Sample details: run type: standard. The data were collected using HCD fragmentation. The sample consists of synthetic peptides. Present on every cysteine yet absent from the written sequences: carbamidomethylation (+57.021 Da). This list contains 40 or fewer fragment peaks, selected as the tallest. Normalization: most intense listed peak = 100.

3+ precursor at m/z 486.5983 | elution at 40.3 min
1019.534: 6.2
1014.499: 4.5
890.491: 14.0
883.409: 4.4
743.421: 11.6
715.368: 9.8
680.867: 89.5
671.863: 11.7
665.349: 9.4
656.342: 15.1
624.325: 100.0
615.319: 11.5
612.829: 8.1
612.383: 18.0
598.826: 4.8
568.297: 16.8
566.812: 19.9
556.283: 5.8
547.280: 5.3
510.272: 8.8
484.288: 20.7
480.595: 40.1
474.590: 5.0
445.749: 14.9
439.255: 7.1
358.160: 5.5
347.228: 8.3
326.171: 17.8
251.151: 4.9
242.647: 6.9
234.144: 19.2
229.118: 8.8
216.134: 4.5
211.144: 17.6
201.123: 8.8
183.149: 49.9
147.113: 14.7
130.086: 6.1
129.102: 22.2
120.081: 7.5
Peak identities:
- Imm-F, 120.081
- y(1)-18, 129.102
- y(1)-17, 130.086
- y(1), 147.113
- a(2), 183.149
- internal LS, 201.123
- b(2), 211.144
- y(2)-18, 216.134
- internal LD, 229.118
- y(2), 234.144
- y(4)^2, 242.647
- internal HL, 251.151
- b(3), 326.171
- y(3), 347.228
- internal DLE, 358.160
- b(4), 439.255
- y(7)^2, 445.749
- parent-18^3, 480.595
- y(4), 484.288
- y(8)^2, 510.272
- b(9)-18^2, 547.280
- b(9)^2, 556.283
- y(9)^2, 566.812
- b(5), 568.297
- y(5), 612.383
- b(10)^2, 612.829
- y(10)-18^2, 615.319
- y(10)^2, 624.325
- b(11)^2, 656.342
- y(11)-18^2, 671.863
- y(11)^2, 680.867
- b(6), 715.368
- y(6), 743.421
- y(7), 890.491
- y(8), 1019.534
Best candidate: PLDLEFMKHLSK (99%)
Mods: none; Theoretical neutral mass: 1456.7748 Da